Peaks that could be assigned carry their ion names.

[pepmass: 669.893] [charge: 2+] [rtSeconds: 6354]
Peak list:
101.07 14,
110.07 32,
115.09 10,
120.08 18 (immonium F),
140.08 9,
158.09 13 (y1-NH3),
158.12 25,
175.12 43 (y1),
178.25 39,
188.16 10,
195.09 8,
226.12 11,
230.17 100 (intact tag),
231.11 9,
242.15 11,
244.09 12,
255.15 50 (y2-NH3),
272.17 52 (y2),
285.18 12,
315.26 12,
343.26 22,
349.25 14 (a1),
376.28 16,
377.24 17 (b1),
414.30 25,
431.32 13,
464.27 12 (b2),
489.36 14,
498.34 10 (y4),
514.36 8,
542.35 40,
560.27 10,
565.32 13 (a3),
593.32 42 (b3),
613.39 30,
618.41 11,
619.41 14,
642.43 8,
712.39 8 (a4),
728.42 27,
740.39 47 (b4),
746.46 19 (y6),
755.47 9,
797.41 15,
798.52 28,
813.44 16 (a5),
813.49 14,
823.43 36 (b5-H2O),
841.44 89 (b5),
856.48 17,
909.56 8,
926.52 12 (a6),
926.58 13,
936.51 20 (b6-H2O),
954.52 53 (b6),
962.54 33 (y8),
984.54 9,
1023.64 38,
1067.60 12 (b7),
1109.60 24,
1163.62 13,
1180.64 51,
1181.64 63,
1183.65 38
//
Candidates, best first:
- [TMT6plex]-FSEFTLIPR 99%
Modifications: a TMT 6/10/11-plex tag on the N-terminus; Order taken from the database: none

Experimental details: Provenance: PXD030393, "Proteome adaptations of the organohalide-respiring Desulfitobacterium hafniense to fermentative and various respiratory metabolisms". Origin (species): Desulfitobacterium hafniense DCB-2. Experimental condition: strain: DCB-2; material: cells; extract: OFF-Gel peptide fraction; fraction: 05. Proteins were digested with trypsin. The measurements used Orbitrap Fusion Lumos as the mass spectrometer and HCD for fragmentation.